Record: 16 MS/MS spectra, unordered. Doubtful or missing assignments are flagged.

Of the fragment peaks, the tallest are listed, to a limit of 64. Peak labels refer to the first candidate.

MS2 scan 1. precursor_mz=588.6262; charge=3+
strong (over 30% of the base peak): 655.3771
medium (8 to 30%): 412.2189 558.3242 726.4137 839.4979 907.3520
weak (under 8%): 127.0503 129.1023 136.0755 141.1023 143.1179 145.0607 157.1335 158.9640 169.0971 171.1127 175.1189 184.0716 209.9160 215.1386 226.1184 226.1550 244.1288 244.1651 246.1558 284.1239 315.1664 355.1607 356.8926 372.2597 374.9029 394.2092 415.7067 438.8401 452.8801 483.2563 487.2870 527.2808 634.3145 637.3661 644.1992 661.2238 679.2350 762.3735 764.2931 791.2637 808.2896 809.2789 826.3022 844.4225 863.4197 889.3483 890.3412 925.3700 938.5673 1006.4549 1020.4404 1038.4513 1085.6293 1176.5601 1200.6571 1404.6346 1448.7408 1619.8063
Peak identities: 244.1651 is y2; 372.2597 is y3; 487.2870 is y4; 558.3242 is y5; 655.3771 is y6; 726.4137 is y7; 839.4979 is y8; 938.5673 is y9; 1085.6293 is y10; 1200.6571 is y11; 1448.7408 is y13; 1619.8063 is y15; 145.0607 is b2; 679.2350 is b7; 826.3022 is b8; 925.3700 is b9; 1038.4513 is b10; 129.1023 is y1-H2O; 226.1550 is y2-H2O; 637.3661 is y6-H2O; 127.0503 is b2-H2O; 184.0716 is b3-H2O; 661.2238 is b7-H2O; 808.2896 is b8-H2O; 809.2789 is b8-NH3; 907.3520 is b9-H2O; 1020.4404 is b10-H2O; 141.1023 is internal AP-CO; 169.0971 is internal AP; 244.1288 is internal DK; 284.1239 is internal PAD; 315.1664 is internal ADK; 355.1607 is internal APAD; 412.2189 is internal PADK
Matches:
1. GSGNTM(ox)DFVLAPADKPK [0.99]
Theoretical neutral mass: 1762.8560 Da; Intensity explained: 81%; Bonds covered: 12 of 16; Order taken from the database: G1-S2, G3-N4, T5-M6, P16-K17

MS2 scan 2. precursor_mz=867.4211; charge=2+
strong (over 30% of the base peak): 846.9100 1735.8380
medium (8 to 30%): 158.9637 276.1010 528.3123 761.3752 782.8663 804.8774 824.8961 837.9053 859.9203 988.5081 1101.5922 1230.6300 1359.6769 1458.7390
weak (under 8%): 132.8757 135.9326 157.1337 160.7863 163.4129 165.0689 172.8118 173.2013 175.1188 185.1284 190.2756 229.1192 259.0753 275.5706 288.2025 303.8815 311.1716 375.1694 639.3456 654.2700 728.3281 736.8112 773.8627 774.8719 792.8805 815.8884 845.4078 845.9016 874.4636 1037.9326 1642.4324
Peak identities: 175.1188 is y1; 288.2025 is y2; 761.3752 is y6; 874.4636 is y7; 988.5081 is y8; 1101.5922 is y9; 1230.6300 is y10; 1359.6769 is y11; 1458.7390 is y12; 276.1010 is b2; 375.1694 is b3; 259.0753 is b2-NH3; 311.1716 is b3-CH4SO; 728.3281 is b6-H2O
Matches:
1. M(ox)QVEELNITNEELR [0.99]
Theoretical neutral mass: 1732.8302 Da; Intensity explained: 25%; Bonds covered: 9 of 13; Order taken from the database: M1-Q2, T9-E12

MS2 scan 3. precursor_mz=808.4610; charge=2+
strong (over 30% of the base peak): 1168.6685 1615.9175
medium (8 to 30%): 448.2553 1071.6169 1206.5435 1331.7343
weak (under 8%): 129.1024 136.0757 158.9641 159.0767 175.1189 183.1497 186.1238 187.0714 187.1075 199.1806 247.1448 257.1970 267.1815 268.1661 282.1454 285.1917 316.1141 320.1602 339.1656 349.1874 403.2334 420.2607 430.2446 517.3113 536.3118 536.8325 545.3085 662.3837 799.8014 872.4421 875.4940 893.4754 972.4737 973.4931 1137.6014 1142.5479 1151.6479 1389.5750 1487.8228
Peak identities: 175.1189 is y1; 662.3837 is y6; 875.4940 is y8; 1071.6169 is y10; 536.3118 is y10(2+); 1168.6685 is y11; 1331.7343 is y12; 1487.8228 is y14; 186.1238 is b2; 285.1917 is b3; 448.2553 is b4; 545.3085 is b5; 1151.6479 is y11-NH3; 267.1815 is b3-H2O; 268.1661 is b3-NH3; 430.2446 is b4-H2O; 257.1970 is a3; 420.2607 is a4; 517.3113 is a5; 1615.9175 is precursor; 320.1602 is internal GVY; 136.0757 is immonium Y
Matches:
1. KGVYPPVNVLSSLSR [0.99]
Theoretical neutral mass: 1614.9093 Da; Intensity explained: 78%; Bonds covered: 8 of 14; Order taken from the database: P6-V7, N8-V9, L10-S14

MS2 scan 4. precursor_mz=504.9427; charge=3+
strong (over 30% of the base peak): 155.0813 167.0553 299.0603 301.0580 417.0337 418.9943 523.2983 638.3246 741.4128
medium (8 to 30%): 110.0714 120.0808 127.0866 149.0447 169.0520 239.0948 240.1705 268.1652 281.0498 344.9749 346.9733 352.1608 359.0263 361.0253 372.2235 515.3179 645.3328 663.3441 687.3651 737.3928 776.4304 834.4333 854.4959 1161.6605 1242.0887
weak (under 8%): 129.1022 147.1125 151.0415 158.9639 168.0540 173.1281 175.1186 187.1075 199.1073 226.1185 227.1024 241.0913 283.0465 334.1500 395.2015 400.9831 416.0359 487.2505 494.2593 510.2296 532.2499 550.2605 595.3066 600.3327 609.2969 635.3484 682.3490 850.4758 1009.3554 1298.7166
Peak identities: 147.1125 is y1; 523.2983 is y4; 638.3246 is y5; 737.3928 is y6; 850.4758 is y7; 1161.6605 is y10; 1298.7166 is y11; 352.1608 is b3; 550.2605 is b5; 663.3441 is b6; 776.4304 is b7; 129.1022 is y1-H2O; 334.1500 is b3-H2O; 532.2499 is b5-H2O; 645.3328 is b6-H2O; 187.1075 is a2; 635.3484 is a6; 110.0714 is immonium H
Matches:
1. DVHPTIIVDGYRK [0.99]
Theoretical neutral mass: 1511.8096 Da; Intensity explained: 24%; Bonds covered: 8 of 12; Order taken from the database: D1-V2, P4-T5, G10-R12

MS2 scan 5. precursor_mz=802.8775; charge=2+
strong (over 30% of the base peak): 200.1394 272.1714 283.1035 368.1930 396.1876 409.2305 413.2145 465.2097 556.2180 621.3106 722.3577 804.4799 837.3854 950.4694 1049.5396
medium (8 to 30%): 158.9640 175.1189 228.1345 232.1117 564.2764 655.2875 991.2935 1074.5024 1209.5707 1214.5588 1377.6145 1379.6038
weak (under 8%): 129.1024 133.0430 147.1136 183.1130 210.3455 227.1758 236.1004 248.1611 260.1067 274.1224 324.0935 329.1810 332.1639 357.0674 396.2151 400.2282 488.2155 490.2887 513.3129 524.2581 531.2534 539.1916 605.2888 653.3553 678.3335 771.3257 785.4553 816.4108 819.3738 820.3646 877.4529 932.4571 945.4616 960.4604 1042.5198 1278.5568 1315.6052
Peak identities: 175.1189 is y1; 272.1714 is y2; 409.2305 is y3; 524.2581 is y4; 621.3106 is y5; 722.3577 is y6; 837.3854 is y7; 950.4694 is y8; 1049.5396 is y9; 1209.5707 is y10; 605.2888 is y10(2+); 283.1035 is b3; 396.1876 is b4; 556.2180 is b5; 655.2875 is b6; 819.3738 is y7-H2O; 820.3646 is y7-NH3; 932.4571 is y8-H2O; 539.1916 is b5-NH3; 368.1930 is a4; 200.1394 is internal NL-CO; 228.1345 is internal NL; 232.1117 is internal C(cam)V-CO; 260.1067 is internal C(cam)V; 274.1224 is internal LC(cam); 488.2155 is internal C(cam)VID; 133.0430 is immonium C(cam)
Matches:
1. (pyro)-QGNLC(cam)VIDTPDHPR [0.99]
Theoretical neutral mass: 1603.7413 Da; Intensity explained: 71%; Bonds covered: 11 of 13; Order taken from the database: Q1-N3

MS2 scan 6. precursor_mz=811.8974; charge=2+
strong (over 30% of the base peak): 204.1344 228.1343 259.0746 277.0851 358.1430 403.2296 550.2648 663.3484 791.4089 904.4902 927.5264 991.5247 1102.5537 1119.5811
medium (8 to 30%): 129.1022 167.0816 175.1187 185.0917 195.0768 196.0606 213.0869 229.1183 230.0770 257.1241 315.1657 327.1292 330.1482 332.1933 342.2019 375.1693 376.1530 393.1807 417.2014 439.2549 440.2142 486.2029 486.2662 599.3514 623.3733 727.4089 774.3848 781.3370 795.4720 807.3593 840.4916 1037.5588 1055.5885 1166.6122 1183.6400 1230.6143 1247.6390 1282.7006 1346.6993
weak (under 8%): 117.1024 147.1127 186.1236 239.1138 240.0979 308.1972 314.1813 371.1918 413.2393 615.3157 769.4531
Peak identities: 147.1127 is y1; 204.1344 is y2; 332.1933 is y3; 403.2296 is y4; 550.2648 is y5; 663.3484 is y6; 791.4089 is y7; 904.4902 is y8; 991.5247 is y9; 1119.5811 is y10; 1247.6390 is y11; 1346.6993 is y12; 277.0851 is b2; 376.1530 is b3; 129.1022 is y1-H2O; 186.1236 is y2-H2O; 314.1813 is y3-H2O; 315.1657 is y3-NH3; 486.2662 is y5-CH4SO; 599.3514 is y6-CH4SO; 727.4089 is y7-CH4SO; 774.3848 is y7-NH3; 840.4916 is y8-CH4SO; 927.5264 is y9-CH4SO; 1055.5885 is y10-CH4SO; 1102.5537 is y10-NH3; 1183.6400 is y11-CH4SO; 1230.6143 is y11-NH3; 615.3157 is y11-H2O(2+); 213.0869 is b2-CH4SO; 259.0746 is b2-H2O; 358.1430 is b3-H2O; 440.2142 is b4-CH4SO; 486.2029 is b4-H2O; 228.1343 is internal VQ; 257.1241 is internal QQ; 375.1693 is internal M(ox)VQ
Matches:
1. EM(ox)VQQSLQLM(ox)AQGK [0.99]
Theoretical neutral mass: 1621.7804 Da; Intensity explained: 77%; Bonds covered: 12 of 13; Order taken from the database: E1-M2

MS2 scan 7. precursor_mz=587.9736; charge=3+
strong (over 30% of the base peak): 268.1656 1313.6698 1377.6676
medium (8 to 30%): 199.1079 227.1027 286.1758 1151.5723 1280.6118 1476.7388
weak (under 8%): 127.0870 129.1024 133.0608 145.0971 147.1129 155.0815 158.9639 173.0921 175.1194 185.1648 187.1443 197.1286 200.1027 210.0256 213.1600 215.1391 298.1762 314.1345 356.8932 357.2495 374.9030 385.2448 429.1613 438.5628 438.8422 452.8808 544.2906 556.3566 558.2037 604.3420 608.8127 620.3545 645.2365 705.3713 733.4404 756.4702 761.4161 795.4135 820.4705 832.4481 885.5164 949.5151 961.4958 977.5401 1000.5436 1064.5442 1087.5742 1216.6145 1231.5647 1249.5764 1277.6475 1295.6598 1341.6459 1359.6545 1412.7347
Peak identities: 147.1129 is y1; 620.3545 is y5; 733.4404 is y6; 820.4705 is y7; 949.5151 is y8; 1064.5442 is y9; 1151.5723 is y10; 1280.6118 is y11; 1377.6676 is y12; 1476.7388 is y13; 795.4135 is y14(2+); 173.0921 is b2; 286.1758 is b3; 385.2448 is b4; 129.1024 is y1-H2O; 556.3566 is y5-CH4SO; 756.4702 is y7-CH4SO; 885.5164 is y8-CH4SO; 1000.5436 is y9-CH4SO; 1087.5742 is y10-CH4SO; 1216.6145 is y11-CH4SO; 1313.6698 is y12-CH4SO; 1359.6545 is y12-H2O; 1412.7347 is y13-CH4SO; 155.0815 is b2-H2O; 268.1656 is b3-H2O; 145.0971 is a2; 357.2495 is a4; 185.1648 is internal LV-CO; 187.1443 is internal TL-CO; 197.1286 is internal VP; 199.1079 is internal PE-CO; 213.1600 is internal LV; 215.1391 is internal TL; 227.1027 is internal PE; 314.1345 is internal PES; 429.1613 is internal PESD; 558.2037 is internal PESDE; 645.2365 is internal PESDES
Matches:
1. ATLVPESDESLGM(ox)LRK [0.99]
Theoretical neutral mass: 1760.8979 Da; Intensity explained: 87%; Bonds covered: 11 of 15; Order taken from the database: A1-T2, G12-R15

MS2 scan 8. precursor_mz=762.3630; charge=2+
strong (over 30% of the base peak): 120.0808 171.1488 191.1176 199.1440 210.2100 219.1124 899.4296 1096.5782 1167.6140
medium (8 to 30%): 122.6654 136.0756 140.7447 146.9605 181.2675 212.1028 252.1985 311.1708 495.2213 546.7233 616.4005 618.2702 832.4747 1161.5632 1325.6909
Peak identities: 495.2213 is y5; 899.4296 is y8; 1161.5632 is y10; 219.1124 is b2; 191.1176 is a2; 120.0808 is immonium F; 136.0756 is immonium Y
Matches:
1. FAGSYVYQLSGGM(ox)K [0.90]
Theoretical neutral mass: 1522.7126 Da; Intensity explained: 34%; Bonds covered: 4 of 13; Order taken from the database: F1-A2, G3-S4, Y5-V6, Y7-L9, S10-K14

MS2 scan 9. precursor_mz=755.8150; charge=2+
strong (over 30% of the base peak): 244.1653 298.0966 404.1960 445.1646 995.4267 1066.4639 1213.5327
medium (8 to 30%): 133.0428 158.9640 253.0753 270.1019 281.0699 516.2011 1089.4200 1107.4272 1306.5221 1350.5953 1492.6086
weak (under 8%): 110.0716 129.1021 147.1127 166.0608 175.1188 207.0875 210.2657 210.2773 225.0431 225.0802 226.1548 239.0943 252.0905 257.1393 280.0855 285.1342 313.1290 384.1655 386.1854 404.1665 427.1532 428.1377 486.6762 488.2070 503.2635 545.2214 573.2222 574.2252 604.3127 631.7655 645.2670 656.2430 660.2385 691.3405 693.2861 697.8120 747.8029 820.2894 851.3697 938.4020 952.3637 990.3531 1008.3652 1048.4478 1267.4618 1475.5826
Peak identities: 147.1127 is y1; 244.1653 is y2; 404.1960 is y3; 503.2635 is y4; 604.3127 is y5; 691.3405 is y6; 851.3697 is y7; 938.4020 is y8; 995.4267 is y9; 1066.4639 is y10; 1213.5327 is y11; 1350.5953 is y12; 298.0966 is b2; 445.1646 is b3; 516.2011 is b4; 573.2222 is b5; 820.2894 is b7; 1008.3652 is b9; 1107.4272 is b10; 1267.4618 is b11; 129.1021 is y1-H2O; 226.1548 is y2-H2O; 386.1854 is y3-H2O; 1048.4478 is y10-H2O; 280.0855 is b2-H2O; 427.1532 is b3-H2O; 990.3531 is b9-H2O; 1089.4200 is b10-H2O; 133.0428 is a1; 270.1019 is a2; 488.2070 is a4; 257.1393 is internal HF-CO; 285.1342 is internal HF; 110.0716 is immonium H
Matches:
1. C(cam)HFAGSC(cam)STVC(cam)PK [0.99]
Theoretical neutral mass: 1509.6163 Da; Intensity explained: 78%; Bonds covered: 12 of 12; Order taken from the database: none

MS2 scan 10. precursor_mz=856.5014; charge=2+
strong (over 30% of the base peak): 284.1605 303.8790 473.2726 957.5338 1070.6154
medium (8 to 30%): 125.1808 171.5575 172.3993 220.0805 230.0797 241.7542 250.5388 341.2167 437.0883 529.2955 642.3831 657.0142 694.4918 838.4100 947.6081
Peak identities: 473.2726 is y5; 957.5338 is y10; 1070.6154 is y11; 529.2955 is b5; 642.3831 is b6; 284.1605 is b3-H2O; 341.2167 is internal LLN
Matches:
1. STLLNIIGALDKPTAGK [0.90]
Theoretical neutral mass: 1710.9880 Da; Intensity explained: 48%; Bonds covered: 4 of 16; Order taken from the database: S1-N5, G8-K12, P13-K17

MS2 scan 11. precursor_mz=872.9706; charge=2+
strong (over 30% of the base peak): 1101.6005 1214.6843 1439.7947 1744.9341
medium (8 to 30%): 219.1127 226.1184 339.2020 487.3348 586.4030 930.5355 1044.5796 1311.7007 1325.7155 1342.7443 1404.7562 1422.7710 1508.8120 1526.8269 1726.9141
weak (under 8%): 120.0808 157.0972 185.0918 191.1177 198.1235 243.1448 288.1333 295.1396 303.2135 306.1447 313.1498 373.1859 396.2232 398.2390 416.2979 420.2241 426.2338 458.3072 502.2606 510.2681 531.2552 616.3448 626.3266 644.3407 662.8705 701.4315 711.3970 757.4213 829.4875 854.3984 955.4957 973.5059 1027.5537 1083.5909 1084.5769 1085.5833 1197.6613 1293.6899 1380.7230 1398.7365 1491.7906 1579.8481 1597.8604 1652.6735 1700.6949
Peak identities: 303.2135 is y2; 416.2979 is y3; 487.3348 is y4; 586.4030 is y5; 701.4315 is y6; 829.4875 is y7; 930.5355 is y8; 1044.5796 is y9; 1101.6005 is y10; 1214.6843 is y11; 1342.7443 is y12; 1439.7947 is y13; 1526.8269 is y14; 1597.8604 is y15; 219.1127 is b2; 306.1447 is b3; 531.2552 is b5; 644.3407 is b6; 1027.5537 is y9-NH3; 1083.5909 is y10-H2O; 1084.5769 is y10-NH3; 1197.6613 is y11-NH3; 1325.7155 is y12-NH3; 662.8705 is y12-H2O(2+); 1422.7710 is y13-NH3; 711.3970 is y13-H2O(2+); 1508.8120 is y14-H2O; 1579.8481 is y15-H2O; 288.1333 is b3-H2O; 626.3266 is b6-H2O; 191.1177 is a2; 616.3448 is a6; 1744.9341 is precursor; 157.0972 is internal SP-CO; 185.0918 is internal SP; 198.1235 is internal PQ-CO; 226.1184 is internal PQ; 295.1396 is internal SPQ-H2O; 313.1498 is internal SPQ; 339.2020 is internal PQL; 396.2232 is internal PQLG; 426.2338 is internal SPQL; 510.2681 is internal PQLGN; 120.0808 is immonium F; 1085.5833 is y10-NH3 M+1
Matches:
1. FASPQLGNTQDVALRK [0.99]
Theoretical neutral mass: 1743.9268 Da; Intensity explained: 88%; Bonds covered: 14 of 15; Order taken from the database: R15-K16

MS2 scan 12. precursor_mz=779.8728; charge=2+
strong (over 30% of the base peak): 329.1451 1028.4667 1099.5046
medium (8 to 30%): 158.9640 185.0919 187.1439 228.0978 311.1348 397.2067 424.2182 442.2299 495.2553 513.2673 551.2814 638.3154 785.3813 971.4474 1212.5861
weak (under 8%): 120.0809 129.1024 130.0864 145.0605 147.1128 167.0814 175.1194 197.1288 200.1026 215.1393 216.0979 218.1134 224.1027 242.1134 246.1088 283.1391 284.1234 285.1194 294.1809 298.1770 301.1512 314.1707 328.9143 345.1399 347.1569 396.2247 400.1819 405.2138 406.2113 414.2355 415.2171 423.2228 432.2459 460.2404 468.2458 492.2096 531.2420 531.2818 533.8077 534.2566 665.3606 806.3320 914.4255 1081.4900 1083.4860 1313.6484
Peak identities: 147.1128 is y1; 294.1809 is y2; 423.2228 is y3; 551.2814 is y4; 638.3154 is y5; 785.3813 is y6; 914.4255 is y7; 971.4474 is y8; 1028.4667 is y9; 1099.5046 is y10; 1212.5861 is y11; 1313.6484 is y12; 145.0605 is b2; 246.1088 is b3; 347.1569 is b4; 460.2404 is b5; 531.2818 is b6; 129.1024 is y1-H2O; 130.0864 is y1-NH3; 405.2138 is y3-H2O; 534.2566 is y4-NH3; 1081.4900 is y10-H2O; 228.0978 is b3-H2O; 329.1451 is b4-H2O; 442.2299 is b5-H2O; 513.2673 is b6-H2O; 218.1134 is a3; 432.2459 is a5; 187.1439 is internal TL-CO; 197.1288 is internal TL-H2O; 215.1393 is internal TL; 216.0979 is internal SQ; 345.1399 is internal SQE; 492.2096 is internal EFSQ; 120.0809 is immonium F
Matches:
1. SGTTLAGGEFSQEFK [0.99]
Theoretical neutral mass: 1557.7311 Da; Intensity explained: 73%; Bonds covered: 13 of 14; Order taken from the database: S1-G2

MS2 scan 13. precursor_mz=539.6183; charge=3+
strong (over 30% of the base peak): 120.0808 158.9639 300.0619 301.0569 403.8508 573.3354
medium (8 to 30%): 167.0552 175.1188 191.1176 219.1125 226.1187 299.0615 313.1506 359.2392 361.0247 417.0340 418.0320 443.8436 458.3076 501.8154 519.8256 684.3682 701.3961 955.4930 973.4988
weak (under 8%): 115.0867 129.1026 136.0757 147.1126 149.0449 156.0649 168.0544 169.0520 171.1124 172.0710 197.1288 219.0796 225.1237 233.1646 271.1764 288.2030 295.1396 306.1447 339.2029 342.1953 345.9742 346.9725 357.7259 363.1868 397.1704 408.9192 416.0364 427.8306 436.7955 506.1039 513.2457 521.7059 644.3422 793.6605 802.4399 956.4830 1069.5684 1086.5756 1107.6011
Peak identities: 175.1188 is y1; 288.2030 is y2; 359.2392 is y3; 458.3076 is y4; 573.3354 is y5; 701.3961 is y6; 802.4399 is y7; 973.4988 is y9; 219.1125 is b2; 306.1447 is b3; 644.3422 is b6; 271.1764 is y2-NH3; 684.3682 is y6-NH3; 342.1953 is y6-H2O(2+); 955.4930 is y9-H2O; 956.4830 is y9-NH3; 1069.5684 is y10-NH3; 513.2457 is b5-H2O; 191.1176 is a2; 295.1396 is internal SPQ-H2O; 313.1506 is internal SPQ; 339.2029 is internal PQL; 120.0808 is immonium F
Matches:
1. FASPQLGNTQDVALR [0.99]
Theoretical neutral mass: 1615.8318 Da; Intensity explained: 37%; Bonds covered: 10 of 14; Order taken from the database: F1-A2, P4-L6, G7-N8

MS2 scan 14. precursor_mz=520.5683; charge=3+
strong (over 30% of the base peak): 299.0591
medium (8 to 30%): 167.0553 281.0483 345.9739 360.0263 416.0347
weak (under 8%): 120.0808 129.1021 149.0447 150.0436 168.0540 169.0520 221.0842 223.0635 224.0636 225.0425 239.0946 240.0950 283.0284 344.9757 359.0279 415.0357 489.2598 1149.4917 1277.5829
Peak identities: 1149.4917 is y10-CH4SO; 1277.5829 is y11-CH4SO; 120.0808 is immonium F
Matches:
1. FAKDM(ox)FEGDDGRR [0.60]

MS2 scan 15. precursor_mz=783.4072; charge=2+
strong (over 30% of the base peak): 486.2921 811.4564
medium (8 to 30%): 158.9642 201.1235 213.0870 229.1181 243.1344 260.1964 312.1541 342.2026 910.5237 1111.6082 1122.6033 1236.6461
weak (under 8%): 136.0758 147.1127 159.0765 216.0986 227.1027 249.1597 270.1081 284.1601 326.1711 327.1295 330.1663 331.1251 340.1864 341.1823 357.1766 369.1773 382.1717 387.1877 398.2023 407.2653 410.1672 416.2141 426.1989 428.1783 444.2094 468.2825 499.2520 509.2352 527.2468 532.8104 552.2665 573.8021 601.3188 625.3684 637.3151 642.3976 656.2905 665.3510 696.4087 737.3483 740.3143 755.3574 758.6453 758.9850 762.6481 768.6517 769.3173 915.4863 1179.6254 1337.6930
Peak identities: 147.1127 is y1; 260.1964 is y2; 486.2921 is y4; 601.3188 is y5; 811.4564 is y7; 910.5237 is y8; 1122.6033 is y10; 1179.6254 is y11; 1236.6461 is y12; 1337.6930 is y13; 229.1181 is b2; 330.1663 is b3; 387.1877 is b4; 444.2094 is b5; 656.2905 is b7; 755.3574 is b8; 468.2825 is y4-H2O; 312.1541 is b3-H2O; 369.1773 is b4-H2O; 426.1989 is b5-H2O; 737.3483 is b8-H2O; 201.1235 is a2; 416.2141 is a5; 159.0765 is internal TG; 213.0870 is internal PD; 216.0986 is internal TGG; 227.1027 is internal PE; 243.1344 is internal EL; 270.1081 is internal GPD; 326.1711 is internal PID; 327.1295 is internal GGPD; 340.1864 is internal PEL; 552.2665 is internal PIDPE; 637.3151 is internal PDVPID; 665.3510 is internal PIDPEL
Matches:
1. DITGGPDVPIDPELK [0.99]
Theoretical neutral mass: 1564.7985 Da; Intensity explained: 74%; Bonds covered: 10 of 14; Order taken from the database: D1-I2, P6-D7, P9-I10, P12-E13

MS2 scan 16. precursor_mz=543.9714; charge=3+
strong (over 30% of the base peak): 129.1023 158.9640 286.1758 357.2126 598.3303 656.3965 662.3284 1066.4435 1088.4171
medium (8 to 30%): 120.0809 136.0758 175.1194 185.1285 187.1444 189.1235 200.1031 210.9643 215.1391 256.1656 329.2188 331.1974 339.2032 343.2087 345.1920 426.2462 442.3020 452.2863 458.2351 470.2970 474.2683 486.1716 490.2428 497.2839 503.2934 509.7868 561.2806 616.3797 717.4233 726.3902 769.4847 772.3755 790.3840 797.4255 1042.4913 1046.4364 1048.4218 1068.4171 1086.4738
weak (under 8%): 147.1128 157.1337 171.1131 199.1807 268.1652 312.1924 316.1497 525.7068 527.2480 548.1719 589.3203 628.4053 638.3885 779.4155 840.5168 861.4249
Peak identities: 175.1194 is y1; 343.2087 is y3; 490.2428 is y4; 561.2806 is y5; 662.3284 is y6; 790.3840 is y7; 861.4249 is y8; 656.3965 is b6; 769.4847 is b7; 840.5168 is b8; 426.2462 is y4-CH4SO; 497.2839 is y5-CH4SO; 598.3303 is y6-CH4SO; 726.3902 is y7-CH4SO; 772.3755 is y7-H2O; 797.4255 is y8-CH4SO; 638.3885 is b6-H2O; 628.4053 is a6; 316.1497 is internal LDS
Matches:
1. KVLDSLLAQTAM(ox)PAR [0.99]
Theoretical neutral mass: 1628.8920 Da; Intensity explained: 31%; Bonds covered: 8 of 14; Order taken from the database: K1-L6, P13-A14

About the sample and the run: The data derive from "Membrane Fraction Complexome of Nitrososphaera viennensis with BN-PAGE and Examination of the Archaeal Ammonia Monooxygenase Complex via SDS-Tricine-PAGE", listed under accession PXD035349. Sample from Nitrososphaera viennensis EN76. The study characterises the membrane protein complexes of the ammonia-oxidizing archaeon Nitrososphaera viennensis to determine the subunit composition of the ammonia monooxygenase (AMO) complex. Membrane proteins from bioreactor-grown cells were separated by blue native PAGE, and gel bands were analysed by proteomics. The main AMO band was further resolved by SDS-Tricine-PAGE, and an AmoC band was digested with trypsin, chymotrypsin or GluC to distinguish AmoC homologs. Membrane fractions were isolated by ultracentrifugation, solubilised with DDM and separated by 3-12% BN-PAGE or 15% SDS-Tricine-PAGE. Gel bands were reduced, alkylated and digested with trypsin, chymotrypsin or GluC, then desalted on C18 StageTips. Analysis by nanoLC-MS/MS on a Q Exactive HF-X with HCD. The digesting enzyme was trypsin. Charge deconvolution was applied to those fragments whose charge was readable.